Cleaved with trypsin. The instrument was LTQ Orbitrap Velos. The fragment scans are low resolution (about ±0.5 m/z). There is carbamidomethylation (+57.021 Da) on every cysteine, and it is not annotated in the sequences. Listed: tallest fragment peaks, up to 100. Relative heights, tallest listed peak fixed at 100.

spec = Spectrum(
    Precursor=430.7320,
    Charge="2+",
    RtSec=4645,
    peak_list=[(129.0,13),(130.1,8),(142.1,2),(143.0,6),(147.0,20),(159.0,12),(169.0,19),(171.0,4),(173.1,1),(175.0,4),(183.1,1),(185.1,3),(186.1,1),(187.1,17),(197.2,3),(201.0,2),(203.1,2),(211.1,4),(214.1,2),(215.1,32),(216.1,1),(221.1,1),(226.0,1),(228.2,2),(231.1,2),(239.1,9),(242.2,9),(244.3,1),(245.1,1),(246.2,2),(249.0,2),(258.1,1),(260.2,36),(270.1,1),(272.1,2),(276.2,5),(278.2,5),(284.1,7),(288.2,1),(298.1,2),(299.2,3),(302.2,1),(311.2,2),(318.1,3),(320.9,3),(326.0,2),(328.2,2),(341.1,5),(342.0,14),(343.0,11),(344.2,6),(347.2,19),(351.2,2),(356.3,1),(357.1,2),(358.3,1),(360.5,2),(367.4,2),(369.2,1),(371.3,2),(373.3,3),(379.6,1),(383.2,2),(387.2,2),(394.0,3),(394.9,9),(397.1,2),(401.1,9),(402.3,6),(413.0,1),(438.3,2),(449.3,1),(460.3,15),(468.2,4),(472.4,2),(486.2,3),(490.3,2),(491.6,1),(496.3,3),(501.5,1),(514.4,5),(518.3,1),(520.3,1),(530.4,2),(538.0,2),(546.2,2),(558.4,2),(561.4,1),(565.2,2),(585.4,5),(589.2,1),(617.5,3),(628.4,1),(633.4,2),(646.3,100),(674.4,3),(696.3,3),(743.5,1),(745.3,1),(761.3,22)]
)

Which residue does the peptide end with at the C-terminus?
K (lysine).

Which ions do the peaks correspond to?
147.0 y1
276.2 y2
347.2 y3
460.3 y4
646.3 y5
761.3 y6
215.1 b2
401.1 b3
514.4 b4
585.4 b5
129.0 y1-H2O
197.2 b2-H2O
496.3 b4-H2O
696.3 b6-H2O
187.1 a2
486.2 a4
159.0 imm W

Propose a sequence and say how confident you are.
VDWIAEK, 99%

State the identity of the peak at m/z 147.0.
Assignment for m/z 147.0: y1, i.e. the last residue (K), charge 1+.

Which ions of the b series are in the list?
b2, b3, b4 and b5.